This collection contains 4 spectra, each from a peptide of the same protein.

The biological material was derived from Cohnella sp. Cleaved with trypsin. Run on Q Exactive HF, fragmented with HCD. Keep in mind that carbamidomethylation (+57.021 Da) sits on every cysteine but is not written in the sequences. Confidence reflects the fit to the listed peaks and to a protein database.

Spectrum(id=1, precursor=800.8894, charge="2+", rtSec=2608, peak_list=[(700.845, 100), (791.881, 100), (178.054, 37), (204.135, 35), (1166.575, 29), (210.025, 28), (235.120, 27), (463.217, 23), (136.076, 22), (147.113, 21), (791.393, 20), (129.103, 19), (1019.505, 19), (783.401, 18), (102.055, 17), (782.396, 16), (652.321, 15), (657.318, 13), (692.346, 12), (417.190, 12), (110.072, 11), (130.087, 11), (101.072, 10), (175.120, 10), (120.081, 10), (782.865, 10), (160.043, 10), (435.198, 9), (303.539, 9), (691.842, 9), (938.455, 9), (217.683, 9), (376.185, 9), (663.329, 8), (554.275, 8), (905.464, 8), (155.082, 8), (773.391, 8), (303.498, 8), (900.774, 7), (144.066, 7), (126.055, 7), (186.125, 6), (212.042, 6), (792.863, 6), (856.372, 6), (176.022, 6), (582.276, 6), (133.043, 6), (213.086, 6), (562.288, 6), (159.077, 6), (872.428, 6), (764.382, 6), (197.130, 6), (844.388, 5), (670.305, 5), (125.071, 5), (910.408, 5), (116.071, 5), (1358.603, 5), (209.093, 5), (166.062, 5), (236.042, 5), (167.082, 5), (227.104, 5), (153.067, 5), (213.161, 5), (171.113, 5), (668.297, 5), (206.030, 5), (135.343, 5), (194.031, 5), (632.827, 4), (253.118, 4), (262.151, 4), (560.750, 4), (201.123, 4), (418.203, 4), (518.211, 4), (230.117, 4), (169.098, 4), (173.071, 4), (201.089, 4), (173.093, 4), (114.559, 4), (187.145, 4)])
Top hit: EAPHFNLETVSGDGK (prob. 0.99)
Fragment matches:
- a1, 102.06
- imm H, 110.07
- imm F, 120.08
- y1-H2O, 129.10
- y1-NH3, 130.09
- y1, 147.11
- internal-AP, 169.10
- a2, 173.09
- y2-H2O, 186.13
- b2, 201.09
- internal-TV, 201.12
- y2, 204.14
- internal-PH, 235.12
- y4, 376.19
- b4-H2O, 417.19
- b4, 435.20
- y5, 463.22
- a5, 554.28
- y6, 562.29
- b5, 582.28
- y12++, 652.32
- y7, 663.33
- y13-H2O++, 691.84
- y13-H2O++ 13C, 692.35
- y13++, 700.85
- b7-H2O, 791.39
- parent-H2O++, 791.88
- y9, 905.46
- b8, 938.46
- y10, 1019.51
- y11, 1166.58

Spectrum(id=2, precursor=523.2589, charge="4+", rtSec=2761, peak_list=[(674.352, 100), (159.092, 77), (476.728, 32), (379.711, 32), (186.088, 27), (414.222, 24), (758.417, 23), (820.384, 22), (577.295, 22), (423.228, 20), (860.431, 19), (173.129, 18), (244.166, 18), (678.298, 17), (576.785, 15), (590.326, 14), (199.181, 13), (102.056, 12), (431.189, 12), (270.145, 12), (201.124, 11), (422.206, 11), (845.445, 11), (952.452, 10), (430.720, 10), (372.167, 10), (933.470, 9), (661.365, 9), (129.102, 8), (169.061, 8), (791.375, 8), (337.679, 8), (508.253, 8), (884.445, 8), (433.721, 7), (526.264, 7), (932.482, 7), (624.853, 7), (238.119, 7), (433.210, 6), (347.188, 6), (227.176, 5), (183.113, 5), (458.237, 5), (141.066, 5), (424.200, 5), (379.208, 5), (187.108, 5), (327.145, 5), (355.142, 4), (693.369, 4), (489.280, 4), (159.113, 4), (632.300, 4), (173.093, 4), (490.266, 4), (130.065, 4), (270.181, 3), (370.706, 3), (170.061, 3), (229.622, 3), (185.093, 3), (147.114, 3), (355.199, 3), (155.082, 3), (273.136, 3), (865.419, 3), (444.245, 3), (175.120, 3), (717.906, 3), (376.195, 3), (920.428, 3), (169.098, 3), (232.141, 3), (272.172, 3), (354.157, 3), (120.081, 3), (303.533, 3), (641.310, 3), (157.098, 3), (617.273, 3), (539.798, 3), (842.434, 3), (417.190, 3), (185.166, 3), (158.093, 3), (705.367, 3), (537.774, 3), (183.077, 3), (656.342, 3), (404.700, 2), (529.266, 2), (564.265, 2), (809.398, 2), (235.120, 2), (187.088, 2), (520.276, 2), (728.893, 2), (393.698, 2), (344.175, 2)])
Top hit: EAPHFNLETVSGDGKEFGR (prob. 0.90)
Fragment matches:
- a1, 102.06
- imm F, 120.08
- y1-NH3, 158.09
- a2, 173.09
- y1, 175.12
- b2-H2O, 183.08
- y2, 232.14
- a3, 270.15
- y6++, 347.19
- y3, 379.21
- y7++, 404.70
- b4-H2O, 417.19
- y8++, 433.21
- y9++, 476.73
- y4, 508.25
- y10++, 526.26
- b5-H2O, 564.27
- y11++, 576.79
- y12-H2O++, 632.30
- y12++, 641.31
- b6-H2O, 678.30
- y6, 693.37
- b7-H2O, 791.38
- b7, 809.40
- y8, 865.42
- b8-H2O, 920.43
- y9, 952.45
Likely co-fragmented peptide: LSSPATLNSR [z=2] - b2 201.12, y3 376.20, y4 489.28, y5 590.33, y6 661.37, y7 758.42, y8 845.45, y9 932.48

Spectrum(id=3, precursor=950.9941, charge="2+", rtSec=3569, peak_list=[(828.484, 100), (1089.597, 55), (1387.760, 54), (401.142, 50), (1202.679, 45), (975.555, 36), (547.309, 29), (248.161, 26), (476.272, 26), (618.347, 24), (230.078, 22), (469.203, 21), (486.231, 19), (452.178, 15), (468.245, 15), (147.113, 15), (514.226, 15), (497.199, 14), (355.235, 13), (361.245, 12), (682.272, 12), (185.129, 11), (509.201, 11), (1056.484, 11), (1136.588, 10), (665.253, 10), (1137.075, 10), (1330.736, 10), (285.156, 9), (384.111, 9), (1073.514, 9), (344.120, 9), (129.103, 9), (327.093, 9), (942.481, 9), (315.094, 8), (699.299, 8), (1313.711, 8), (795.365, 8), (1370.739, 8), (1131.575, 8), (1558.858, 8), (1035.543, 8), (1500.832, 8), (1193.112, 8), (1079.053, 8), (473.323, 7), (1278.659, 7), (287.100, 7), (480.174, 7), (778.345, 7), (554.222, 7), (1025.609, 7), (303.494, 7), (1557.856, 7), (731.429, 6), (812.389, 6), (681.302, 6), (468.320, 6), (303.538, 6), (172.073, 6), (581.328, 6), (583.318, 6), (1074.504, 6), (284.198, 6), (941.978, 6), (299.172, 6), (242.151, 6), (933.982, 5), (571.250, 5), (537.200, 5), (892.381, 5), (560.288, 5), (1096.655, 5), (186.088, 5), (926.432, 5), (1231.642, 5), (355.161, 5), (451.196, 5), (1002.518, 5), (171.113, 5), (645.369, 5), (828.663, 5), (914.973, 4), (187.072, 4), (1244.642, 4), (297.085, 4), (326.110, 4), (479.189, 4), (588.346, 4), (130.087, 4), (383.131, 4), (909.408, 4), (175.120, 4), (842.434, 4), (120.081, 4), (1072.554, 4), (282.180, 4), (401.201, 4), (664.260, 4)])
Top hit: NDNGLGQLNFPLAADITK (prob. 0.99)
Fragment matches:
- imm F, 120.08
- y1-H2O, 129.10
- y1-NH3, 130.09
- y1, 147.11
- internal-GL, 171.11
- internal-NG, 172.07
- internal-LA, 185.13
- internal-GQ, 186.09
- internal-AD, 187.07
- b2, 230.08
- internal-QL, 242.15
- y2, 248.16
- internal-PLA, 282.18
- internal-NGL, 285.16
- internal-DNG, 287.10
- internal-LGQ, 299.17
- b3-H2O, 326.11
- b3-NH3, 327.09
- b3, 344.12
- y3, 361.25
- b4-H2O, 383.13
- b4-NH3, 384.11
- b4, 401.14
- internal-ADIT, 401.20
- internal-PLAAD, 468.25
- y4, 476.27
- a5, 486.23
- b5-NH3, 497.20
- b5, 514.23
- y5, 547.31
- b6-NH3, 554.22
- b6, 571.25
- internal-PLAADI, 581.33
- y6, 618.35
- b7-H2O, 681.30
- b7-NH3, 682.27
- b7, 699.30
- y7, 731.43
- b8-NH3, 795.37
- b8, 812.39
- y8, 828.48
- b9-NH3, 909.41
- b9, 926.43
- parent-H2O++, 941.98
- parent-NH3++, 942.48
- y9, 975.56
- b10-NH3, 1056.48
- b10, 1073.51
- y10, 1089.60
- y11, 1202.68
- y12-NH3, 1313.71
- y12, 1330.74
- y13-NH3, 1370.74
- y13, 1387.76
- y14, 1500.83
- y15, 1557.86
- y15 13C, 1558.86

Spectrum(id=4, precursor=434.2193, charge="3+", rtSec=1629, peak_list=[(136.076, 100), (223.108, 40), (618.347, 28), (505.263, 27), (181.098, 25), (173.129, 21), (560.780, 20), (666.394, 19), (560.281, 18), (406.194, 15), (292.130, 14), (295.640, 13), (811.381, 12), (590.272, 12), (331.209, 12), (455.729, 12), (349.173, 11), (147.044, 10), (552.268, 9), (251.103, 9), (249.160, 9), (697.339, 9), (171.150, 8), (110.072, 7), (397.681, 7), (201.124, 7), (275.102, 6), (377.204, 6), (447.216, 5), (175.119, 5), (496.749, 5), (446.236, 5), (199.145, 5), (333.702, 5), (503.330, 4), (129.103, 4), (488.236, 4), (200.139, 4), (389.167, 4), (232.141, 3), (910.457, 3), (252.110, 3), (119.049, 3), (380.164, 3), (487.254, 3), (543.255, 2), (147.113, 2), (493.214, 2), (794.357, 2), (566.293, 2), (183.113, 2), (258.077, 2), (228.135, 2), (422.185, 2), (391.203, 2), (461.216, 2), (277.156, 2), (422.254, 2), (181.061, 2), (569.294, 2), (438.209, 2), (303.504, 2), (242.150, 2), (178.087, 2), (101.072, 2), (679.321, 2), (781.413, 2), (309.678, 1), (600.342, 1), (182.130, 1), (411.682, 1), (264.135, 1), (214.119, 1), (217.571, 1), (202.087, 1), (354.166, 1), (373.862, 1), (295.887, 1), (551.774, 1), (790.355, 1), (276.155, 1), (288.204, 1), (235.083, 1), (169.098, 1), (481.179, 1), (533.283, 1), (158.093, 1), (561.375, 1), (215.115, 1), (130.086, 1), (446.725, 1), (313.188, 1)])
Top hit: YQVVNHNDVGR (prob. 0.99)
Fragment matches:
- imm Q, 101.07
- imm H, 110.07
- imm Y, 136.08
- y1-NH3, 158.09
- internal-VV-CO, 171.15
- y1, 175.12
- internal-VV, 199.15
- internal-QV-CO, 200.14
- internal-VN, 214.12
- y2-NH3, 215.12
- internal-QV, 228.14
- y2, 232.14
- internal-NH, 252.11
- a2, 264.14
- b2-NH3, 275.10
- b2, 292.13
- internal-VVN, 313.19
- y3, 331.21
- y6++, 349.17
- y7-NH3++, 397.68
- y7++, 406.19
- y4, 446.24
- y8-H2O++, 446.73
- y8-NH3++, 447.22
- y8++, 455.73
- internal-NHND, 481.18
- y9-NH3++, 496.75
- y9++, 505.26
- y5-NH3, 543.26
- y5, 560.28
- y10-NH3++, 560.78
- y10++, 569.29
- y6-H2O, 679.32
- y6, 697.34
- y7-NH3, 794.36
- y7, 811.38
- y8, 910.46

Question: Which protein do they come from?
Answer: Peroxiredoxin (KB449_19470, A0ABT6TJY9, Cohnella hashimotonis).

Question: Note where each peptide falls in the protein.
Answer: EAPHFNLETVSGDGK (9-23), EAPHFNLETVSGDGKEFGR (9-27), NDNGLGQLNFPLAADITK (92-109), YQVVNHNDVGR (140-150).

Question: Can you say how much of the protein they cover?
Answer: The protein has 182 residues and they cover 48 of them (26%).